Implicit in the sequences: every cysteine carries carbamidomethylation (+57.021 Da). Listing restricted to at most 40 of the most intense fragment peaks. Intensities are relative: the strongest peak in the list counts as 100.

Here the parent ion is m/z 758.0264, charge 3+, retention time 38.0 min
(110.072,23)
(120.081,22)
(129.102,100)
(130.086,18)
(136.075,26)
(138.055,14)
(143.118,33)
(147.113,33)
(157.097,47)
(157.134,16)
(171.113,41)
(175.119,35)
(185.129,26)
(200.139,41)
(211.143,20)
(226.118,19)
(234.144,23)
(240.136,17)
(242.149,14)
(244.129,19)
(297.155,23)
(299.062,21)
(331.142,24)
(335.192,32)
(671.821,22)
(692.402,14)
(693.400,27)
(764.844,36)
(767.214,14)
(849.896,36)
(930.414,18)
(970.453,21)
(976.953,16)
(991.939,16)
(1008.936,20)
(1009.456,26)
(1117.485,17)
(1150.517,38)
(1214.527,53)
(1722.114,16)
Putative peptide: VGVGTCGIADKPM[Oxidation]TQYQDTSK
Reliability: firm
Competing matches: n/a
Modifications: oxidation on M13; Precursor mass error: +2.7 ppm; Intensity explained: 63%; Cleavages seen: 11 of 20; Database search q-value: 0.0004; Observed mass: 2271.057 Da
Annotated peaks:
(110.072,23) "?"
(120.081,22) "?"
(129.102,100) "a(2)"
(130.086,18) "y(1)-NH3"
(136.075,26) "imm. Y"
(138.055,14) "?"
(143.118,33) "GI-CO internal"
(147.113,33) "y(1)"
(157.097,47) "b(2)"
(157.134,16) "IA-CO internal"
(171.113,41) "GI internal"
(175.119,35) "?"
(185.129,26) "IA internal"
(200.139,41) "?"
(211.143,20) "?"
(226.118,19) "?"
(234.144,23) "y(2)"
(240.136,17) "?"
(242.149,14) "GIA internal"
(244.129,19) "DK internal"
(297.155,23) "?"
(299.062,21) "?"
(331.142,24) "CGI internal"
(335.192,32) "y(3)"
(671.821,22) "y(11) 2+"
(692.402,14) "?"
(693.400,27) "?"
(764.844,36) "y(13) 2+"
(767.214,14) "?"
(849.896,36) "y(15) 2+"
(930.414,18) "?"
(970.453,21) "y(8)"
(976.953,16) "y(18)-CH4SO 2+"
(991.939,16) "?"
(1008.936,20) "y(18) 2+"
(1009.456,26) "?"
(1117.485,17) "y(9)"
(1150.517,38) "?"
(1214.527,53) "y(10)"
(1722.114,16) "?"

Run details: The sample was obtained from Homo sapiens. Sample conditions: strain: VCaP; material: prostate cancer cell line. Protein digestion was performed with trypsin. Fragmentation was carried out by HCD, with Q Exactive Plus as the instrument.